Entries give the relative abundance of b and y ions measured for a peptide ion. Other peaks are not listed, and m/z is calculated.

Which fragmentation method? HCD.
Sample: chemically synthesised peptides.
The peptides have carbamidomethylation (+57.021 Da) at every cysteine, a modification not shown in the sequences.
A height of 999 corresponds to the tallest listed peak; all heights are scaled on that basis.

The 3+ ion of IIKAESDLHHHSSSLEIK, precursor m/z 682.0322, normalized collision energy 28
147.113 187 y1+
227.175 83 b2+
260.197 258 y2+
519.272 196 y9++
572.809 55 b10++
644.344 534 y11++
745.373 142 y13++
757.409 59 b7+
763.420 74 y7+
809.895 230 y14++
845.413 943 y15++
892.950 202 b16++
900.479 290 y8+
909.461 999 y16++
966.003 62 y17++
1037.537 54 y9+

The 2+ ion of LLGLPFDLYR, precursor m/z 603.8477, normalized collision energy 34
175.119 145 y1+
227.175 300 b2+
284.197 575 b3+
405.711 115 y6++
451.266 111 y3+
566.293 34 y4+
713.362 42 y5+
810.414 999 y6+
980.520 445 y8+
1093.604 48 y9+

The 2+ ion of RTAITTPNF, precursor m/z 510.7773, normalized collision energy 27
166.086 233 y1+
280.129 57 y2+
371.216 12 b7++
377.182 474 y3+
442.277 107 b4+
478.230 47 y4+
543.325 89 b5+
644.373 999 b6+
855.468 273 b8+

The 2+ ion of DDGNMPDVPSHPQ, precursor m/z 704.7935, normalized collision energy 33
147.076 171 y1+
231.061 318 b2+
244.129 422 y2+
288.083 174 b3+
381.188 137 y3+
402.126 555 b4+
438.714 128 y8++
468.220 41 y4+
504.234 24 y9++
533.166 301 b5+
565.273 846 y5+
664.341 344 y6+
779.368 102 y7+
844.314 11 b8+
876.421 999 y8+
1007.461 62 y9+
1178.526 10 y11+

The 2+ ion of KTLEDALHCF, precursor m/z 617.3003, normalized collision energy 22
166.086 416 y1+
230.150 70 b2+
326.117 388 y2+
454.745 119 b8++
463.176 126 y3+
534.761 999 b9++
587.304 112 b5+
647.297 59 y5+
762.324 73 y6+
771.425 123 b7+
891.367 74 y7+
908.484 446 b8+
1004.451 207 y8+
1068.514 178 b9+
1105.498 386 y9+

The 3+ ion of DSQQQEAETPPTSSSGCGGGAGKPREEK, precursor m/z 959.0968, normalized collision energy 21
203.066 22 b2+
331.125 30 b3+
459.183 77 b4+
543.289 27 y11++
587.242 76 b5+
658.352 33 y5+
695.331 30 y14++
716.285 147 b6+
782.363 32 y16++
916.364 114 b8+
929.939 999 y19++
980.463 415 y20++
1017.412 215 b9+
1044.984 237 y21++
1080.503 342 y22++
1145.024 357 y23++
1209.053 202 y24++

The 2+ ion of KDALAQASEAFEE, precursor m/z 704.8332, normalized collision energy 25
148.060 465 y1+
244.129 81 b2+
277.103 449 y2+
315.166 99 b3+
349.695 12 b7++
393.211 15 b8++
424.171 358 y3+
428.250 264 b4+
457.733 147 b9++
493.251 388 b10++
495.209 98 y4+
499.287 300 b5+
566.785 160 b11++
624.251 44 y5+
627.346 315 b6+
631.307 188 b12++
698.383 305 b7+
711.283 86 y6+
782.320 97 y7+
785.415 125 b8+
910.379 82 y8+
914.458 322 b9+
981.416 64 y9+
985.495 999 b10+
1094.500 7 y10+
1132.563 866 b11+
1261.606 224 b12+

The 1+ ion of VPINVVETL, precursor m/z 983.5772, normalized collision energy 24
197.128 15 b2+
233.150 8 y2+
310.213 18 b3+
362.192 14 y3+
424.255 350 b4+
461.261 28 y4+
523.324 999 b5+
560.329 11 y5+
622.392 935 b6+
674.372 89 y6+
751.435 890 b7+
787.456 18 y7+
852.483 432 b8+
884.509 97 y8+

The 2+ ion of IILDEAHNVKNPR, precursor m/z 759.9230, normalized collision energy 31
175.119 150 y1+
227.175 463 b2+
272.172 422 y2+
340.259 33 b3+
386.215 347 y3+
432.744 152 y7++
455.286 51 b4+
468.262 127 y8++
514.310 292 y4+
532.783 283 y9++
584.329 35 b5+
590.297 277 y10++
613.378 172 y5+
646.839 999 y11++
655.366 38 b6+
703.381 317 y12++
727.421 564 y6+
792.425 114 b7+
864.480 530 y7+
906.468 137 b8+
935.517 277 y8+
1005.536 135 b9+
1064.560 198 y9+
1133.631 32 b10+
1179.587 330 y10+
1247.674 49 b11+
1292.671 466 y11+

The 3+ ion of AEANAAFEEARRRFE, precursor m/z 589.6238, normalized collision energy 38
148.060 18 y1+
201.087 999 b2+
226.119 9 y3++
272.124 119 b3+
295.129 23 y2+
304.169 12 y4++
386.167 39 b4+
417.738 180 y6++
451.230 105 y3+
457.204 35 b5+
482.260 144 y7++
546.781 59 y8++
607.331 50 y4+
620.315 219 y9++
655.834 384 y10++
691.352 366 y11++
748.374 409 y12++
783.892 787 y13++
834.469 15 y6+
848.414 119 y14++

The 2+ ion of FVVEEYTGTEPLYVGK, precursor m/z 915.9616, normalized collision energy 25
147.113 84 y1+
204.134 619 y2+
247.144 892 b2+
303.203 447 y3+
346.213 300 b3+
466.266 220 y4+
475.255 297 b4+
604.298 346 b5+
676.403 750 y6+
767.361 176 b6+
792.893 132 y14++
805.445 209 y7+
868.409 131 b7+
906.493 372 y8+
925.430 74 b8+
963.515 923 y9+
1064.562 999 y10+
1155.520 126 b10+
1227.626 690 y11+
1356.668 499 y12+
1485.711 590 y13+
1584.779 244 y14+